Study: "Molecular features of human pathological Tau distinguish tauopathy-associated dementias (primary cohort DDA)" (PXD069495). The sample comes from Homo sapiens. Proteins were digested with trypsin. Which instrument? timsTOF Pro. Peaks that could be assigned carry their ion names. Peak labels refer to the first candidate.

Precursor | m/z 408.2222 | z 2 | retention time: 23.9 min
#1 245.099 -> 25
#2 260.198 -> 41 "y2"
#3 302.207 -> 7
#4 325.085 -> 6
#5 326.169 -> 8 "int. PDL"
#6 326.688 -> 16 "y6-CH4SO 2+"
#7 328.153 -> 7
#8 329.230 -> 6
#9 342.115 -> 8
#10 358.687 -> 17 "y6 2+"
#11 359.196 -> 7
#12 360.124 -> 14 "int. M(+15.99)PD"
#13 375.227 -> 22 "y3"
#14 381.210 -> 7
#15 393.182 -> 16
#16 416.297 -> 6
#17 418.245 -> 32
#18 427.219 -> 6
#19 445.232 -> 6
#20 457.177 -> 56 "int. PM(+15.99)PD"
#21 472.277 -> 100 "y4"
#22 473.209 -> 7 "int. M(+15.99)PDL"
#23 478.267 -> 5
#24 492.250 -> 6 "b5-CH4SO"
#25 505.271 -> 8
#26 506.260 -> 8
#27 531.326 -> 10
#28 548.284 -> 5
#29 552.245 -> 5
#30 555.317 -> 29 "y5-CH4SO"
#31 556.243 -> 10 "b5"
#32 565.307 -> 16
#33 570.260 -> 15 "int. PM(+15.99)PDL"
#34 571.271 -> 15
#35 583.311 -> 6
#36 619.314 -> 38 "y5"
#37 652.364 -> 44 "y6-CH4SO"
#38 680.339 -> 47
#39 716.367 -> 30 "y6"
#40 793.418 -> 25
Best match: VPM(+15.99)PDLK - near certain, 99%
Molecular formula: C36H62N8O11S | Error: +4.9 ppm | Intensity explained: 61% | Bonds covered: 5 of 6 | Taxon: Homo sapiens | Observed mass: 814.430 Da